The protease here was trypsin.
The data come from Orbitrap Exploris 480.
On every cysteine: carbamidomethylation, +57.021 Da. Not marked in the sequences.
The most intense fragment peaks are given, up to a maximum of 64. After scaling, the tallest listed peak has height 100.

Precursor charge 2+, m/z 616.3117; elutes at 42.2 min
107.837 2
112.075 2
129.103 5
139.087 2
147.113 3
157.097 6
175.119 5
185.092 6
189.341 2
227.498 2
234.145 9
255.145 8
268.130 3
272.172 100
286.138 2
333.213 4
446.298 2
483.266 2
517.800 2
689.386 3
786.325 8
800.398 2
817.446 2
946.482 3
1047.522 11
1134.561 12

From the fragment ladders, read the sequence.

For the precursor at m/z 616.3117 in charge state 2+, the neutral mass is 1230.609 Da.

The y series is read from the C-terminus and starts from water plus a proton (19.018):
y1 147.113: +128.095 = K
y2 234.145: +87.032 = S
y3 333.213: +99.068 = V
y4 446.298: +113.085 = L/I
y6 689.386: +243.088 = a gap, perhaps D + Q, or E + N, or G + W
y7 817.446: +128.060 = Q
y8 946.482: +129.036 = E
y9 1047.522: +101.040 = T
y10 1134.561: +87.039 = S
Last y ion to MH+: 97.06 = P

The b series is read from the N-terminus and starts from a proton (1.007):
b2 185.092: +184.085 = a gap, perhaps P + S
b3 286.138: +101.046 = T
b(n) 786.325: +500.187 = a gap, left open

Sequence with mass gaps: PSTEQ[243.088 Da]LVSK. Mass does not tell L from I, so L stands for either.

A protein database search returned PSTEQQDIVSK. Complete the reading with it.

243.088 = QD (calculated 243.086)
Whole peptide: calculated 1230.609 Da, measured 1230.609.

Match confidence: confident, 99%
Labelled peaks: 129.103 y1-H2O+; 147.113 y1+; 157.097 a2+; 185.092 b2+; 234.145 y2+; 268.130 b3-H2O+; 286.138 b3+; 333.213 y3+; 446.298 y4+; 689.386 y6+; 786.325 b7+; 817.446 y7+; 946.482 y8+; 1047.522 y9+; 1134.561 y10+